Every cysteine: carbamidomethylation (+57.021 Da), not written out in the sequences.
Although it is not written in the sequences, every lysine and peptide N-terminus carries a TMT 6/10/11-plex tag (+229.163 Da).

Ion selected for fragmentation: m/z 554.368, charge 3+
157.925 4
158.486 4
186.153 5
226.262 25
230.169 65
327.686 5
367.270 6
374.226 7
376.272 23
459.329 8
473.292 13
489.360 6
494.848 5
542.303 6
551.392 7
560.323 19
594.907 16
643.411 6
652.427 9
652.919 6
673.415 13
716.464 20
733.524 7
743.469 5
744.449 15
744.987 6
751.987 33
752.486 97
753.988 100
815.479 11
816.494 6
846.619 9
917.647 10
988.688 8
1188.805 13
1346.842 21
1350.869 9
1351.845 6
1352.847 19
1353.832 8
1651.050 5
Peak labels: tag ion at 230.17, y2(2+) at 367.27, b2 at 374.23, y1 at 376.27, y4(2+) at 459.33, b3 at 473.29, y5(2+) at 494.85, y6(2+) at 551.39, b4 at 560.32, y7(2+) at 594.91, b9(2+) at 643.41, b5 at 673.42, y2 at 733.52, b6 at 744.45, b7 at 815.48, y3 at 846.62, y4 at 917.65, y5 at 988.69, y7 at 1188.81
Peptide: SGVSLAALKK [near certain, 99%]
Elemental formula: C67[13C]12H140N15[15N]3O19; Monoisotopic mass: 1660.0856 Da; Matched intensity: 39%; Backbone bonds with an ion: 8 of 9; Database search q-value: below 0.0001; Precursor neutral mass: 1660.082 Da; Residues the ladder does not order: S1-G2

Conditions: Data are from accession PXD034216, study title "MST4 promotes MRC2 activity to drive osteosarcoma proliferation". The sample originates from Homo sapiens. The sample: strain: SaOS-2; material: osteosarcoma cells; tmt mix: MST4 overexpression and empty vector control, three replicates each. Proteolytic enzyme: trypsin. Instrument: Orbitrap Fusion; fragmentation: HCD.